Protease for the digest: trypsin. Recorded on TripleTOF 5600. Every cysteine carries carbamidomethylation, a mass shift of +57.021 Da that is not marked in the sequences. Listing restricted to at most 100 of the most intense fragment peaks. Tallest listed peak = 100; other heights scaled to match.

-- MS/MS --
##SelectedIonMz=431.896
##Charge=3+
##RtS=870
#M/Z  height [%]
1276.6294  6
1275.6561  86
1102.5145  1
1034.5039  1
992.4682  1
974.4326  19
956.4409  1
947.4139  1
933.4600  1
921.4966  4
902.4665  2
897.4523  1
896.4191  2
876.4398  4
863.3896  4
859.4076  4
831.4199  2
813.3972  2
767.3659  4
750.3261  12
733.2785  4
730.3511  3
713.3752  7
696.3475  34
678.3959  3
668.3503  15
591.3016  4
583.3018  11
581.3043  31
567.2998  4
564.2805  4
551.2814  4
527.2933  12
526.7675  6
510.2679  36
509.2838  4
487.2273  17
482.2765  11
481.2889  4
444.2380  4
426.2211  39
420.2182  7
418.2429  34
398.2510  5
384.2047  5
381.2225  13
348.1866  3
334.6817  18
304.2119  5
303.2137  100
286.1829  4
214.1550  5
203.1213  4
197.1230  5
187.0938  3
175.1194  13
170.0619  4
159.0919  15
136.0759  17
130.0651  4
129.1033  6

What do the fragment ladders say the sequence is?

A neutral mass of 1292.666 Da follows from the precursor at m/z 431.896 with charge 3+.

Take water plus a proton (19.018) as the start and read the y series from the C-terminus:
y1 175.1194: +156.1016 = R
y2 303.2137: +128.0943 = K
y3 418.2429: +115.0292 = D
y4 581.3043: +163.0614 = Y
y6 896.4191: +315.1148 = a gap that fits E + W (order open)
Last y -> MH+ (whole peptide): 397.25 = a stretch of undetermined residues

b series, read from the N-terminus, starting from a proton (1.007):
b(n) 398.2510: +397.2437 = a stretch of undetermined residues
b(n) 527.2933: +129.0423 = E
b(n) 713.3752: +186.0819 = W
b(n) 876.4398: +163.0646 = Y
What remains between the final b ion and the whole peptide (MH+, less water)? 399.22 = a stretch of undetermined residues

What the steps support is (397.2437 Da)EWYDKR; they leave the rest open.

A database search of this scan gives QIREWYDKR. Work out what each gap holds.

397.2437 = QIR (calculated 397.244)
Its calculated mass is 1292.663 Da, and the precursor gives 1292.666.

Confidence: high, 99%
Annotated peaks:
136.0759  imm Y
159.0919  imm W
175.1194  y1
214.1550  a2
286.1829  y2-NH3
303.2137  y2
348.1866  b5-H2O++
381.2225  b3-NH3
398.2510  b3
418.2429  y3
426.2211  prec-NH3+++
487.2273  b7-H2O++
509.2838  b4-H2O
510.2679  b4-NH3
526.7675  y7++
527.2933  b4
551.2814  b8-H2O++
564.2805  y4-NH3
581.3043  y4
583.3018  y8++
696.3475  b5-NH3
713.3752  b5
859.4076  b6-NH3
876.4398  b6
896.4191  y6
974.4326  b7-NH3
1034.5039  y7-H2O